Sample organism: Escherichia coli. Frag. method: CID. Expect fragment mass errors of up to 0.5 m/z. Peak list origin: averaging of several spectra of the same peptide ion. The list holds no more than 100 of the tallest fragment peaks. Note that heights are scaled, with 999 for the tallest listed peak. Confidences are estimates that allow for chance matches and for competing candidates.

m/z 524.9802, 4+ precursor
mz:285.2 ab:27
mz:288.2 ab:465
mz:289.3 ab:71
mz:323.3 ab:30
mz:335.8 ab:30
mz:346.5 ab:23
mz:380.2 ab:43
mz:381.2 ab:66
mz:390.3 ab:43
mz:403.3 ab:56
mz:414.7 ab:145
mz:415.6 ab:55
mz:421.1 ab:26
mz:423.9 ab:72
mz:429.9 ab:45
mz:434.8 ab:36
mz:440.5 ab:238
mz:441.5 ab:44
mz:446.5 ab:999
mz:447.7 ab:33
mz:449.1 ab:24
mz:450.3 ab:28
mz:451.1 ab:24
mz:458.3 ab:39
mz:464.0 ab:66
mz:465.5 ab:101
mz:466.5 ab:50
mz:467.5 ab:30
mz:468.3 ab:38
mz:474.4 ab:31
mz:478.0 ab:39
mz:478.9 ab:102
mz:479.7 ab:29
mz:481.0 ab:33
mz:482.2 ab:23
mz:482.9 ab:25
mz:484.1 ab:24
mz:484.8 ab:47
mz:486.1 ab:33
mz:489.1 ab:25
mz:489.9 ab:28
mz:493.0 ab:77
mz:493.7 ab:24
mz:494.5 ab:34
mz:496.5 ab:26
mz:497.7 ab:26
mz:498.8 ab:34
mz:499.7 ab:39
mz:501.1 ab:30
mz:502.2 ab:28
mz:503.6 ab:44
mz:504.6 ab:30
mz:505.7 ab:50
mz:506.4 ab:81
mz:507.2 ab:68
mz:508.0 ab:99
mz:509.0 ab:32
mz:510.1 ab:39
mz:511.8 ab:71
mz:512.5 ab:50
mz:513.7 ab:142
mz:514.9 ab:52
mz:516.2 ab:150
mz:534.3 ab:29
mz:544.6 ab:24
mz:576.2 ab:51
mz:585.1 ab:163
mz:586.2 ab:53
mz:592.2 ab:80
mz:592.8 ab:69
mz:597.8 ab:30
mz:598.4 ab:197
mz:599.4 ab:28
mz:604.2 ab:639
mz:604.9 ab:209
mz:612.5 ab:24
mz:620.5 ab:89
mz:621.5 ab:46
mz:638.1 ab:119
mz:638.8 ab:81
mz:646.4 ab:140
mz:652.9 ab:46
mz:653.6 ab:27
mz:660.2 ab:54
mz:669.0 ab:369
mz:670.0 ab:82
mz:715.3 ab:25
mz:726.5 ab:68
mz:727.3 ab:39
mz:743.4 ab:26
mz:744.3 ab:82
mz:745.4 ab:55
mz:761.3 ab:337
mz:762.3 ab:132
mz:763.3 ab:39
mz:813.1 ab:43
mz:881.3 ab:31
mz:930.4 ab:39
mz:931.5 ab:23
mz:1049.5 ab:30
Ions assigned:
- 288.2: y2 +IR
- 403.3: y3 +D
- 646.4: y5 +NE
- 930.4: y7 +HF
- 585.1: y9++ +TH
- 620.5: y10++ +A
- 669.0: y11++ +P
- 446.5: y11+++
- 638.1: y15+++
- 323.3: b3 +ANH
- 761.3: b6 +YC[Carbamidomethyl]D
- 465.5: b8++ +PA
- 516.2: b9++ +T
- 604.2: b15+++
- 744.3: b6-NH3
- 762.3: b6 isotope
- 931.5: y7 isotope
Candidate: ANHYC[Carbamidomethyl]DPATHHFNEDIR (99%)
Monoisotopic mass: 2095.8919 Da
Matched intensity: 48%
Protein: DNA-cytosine methyltransferase (dcm, P0AED9)
Protein positions: 126-142
Protein's organism: Escherichia coli
Residues the ladder does not order: A1-N2, Y4-D6, H11-F12, N13-E14, I16-R17